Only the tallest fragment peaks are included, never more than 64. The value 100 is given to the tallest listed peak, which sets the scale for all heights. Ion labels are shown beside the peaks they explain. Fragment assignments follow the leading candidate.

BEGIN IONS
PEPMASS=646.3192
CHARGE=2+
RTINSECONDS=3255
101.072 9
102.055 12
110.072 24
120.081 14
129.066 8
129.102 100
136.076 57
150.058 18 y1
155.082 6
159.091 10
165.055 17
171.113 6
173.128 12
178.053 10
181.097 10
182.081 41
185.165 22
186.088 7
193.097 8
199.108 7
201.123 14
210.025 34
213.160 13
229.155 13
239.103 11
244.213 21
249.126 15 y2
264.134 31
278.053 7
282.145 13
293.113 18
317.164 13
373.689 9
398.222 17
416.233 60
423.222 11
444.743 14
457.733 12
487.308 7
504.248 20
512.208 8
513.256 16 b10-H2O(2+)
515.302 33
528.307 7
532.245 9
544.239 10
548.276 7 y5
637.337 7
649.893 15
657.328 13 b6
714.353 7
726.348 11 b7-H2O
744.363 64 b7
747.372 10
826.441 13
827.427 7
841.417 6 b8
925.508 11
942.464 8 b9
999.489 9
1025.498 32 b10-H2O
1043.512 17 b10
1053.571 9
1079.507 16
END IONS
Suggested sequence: GTRNDLSPTTVM
Assignment confidence: 99%
Not ruled out: none close
Modified residues: none
Monoisotopic mass: 1290.6238 Da
Mass error: +0.0 ppm
Share of listed intensity explained: 19%
Bond coverage: 6 of 11
Protein: Flavin reductase (NADPH) (BLVRB, P30043)
Neutral mass: 1290.624 Da
Residues whose order the peaks leave open: G1-L6

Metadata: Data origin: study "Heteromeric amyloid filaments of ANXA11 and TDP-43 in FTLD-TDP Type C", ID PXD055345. Sample: Homo sapiens. Sample conditions: material: prefrontal cortex, sarkosyl-insoluble filament extract; clinical group: FTLD-TDP type C; extract: sarkosyl-insoluble, chymotrypsin digest; fraction: 3. Proteins were cut into peptides with chymotrypsin. The mass spectrometer used was Q Exactive Plus, with HCD as the fragmentation method.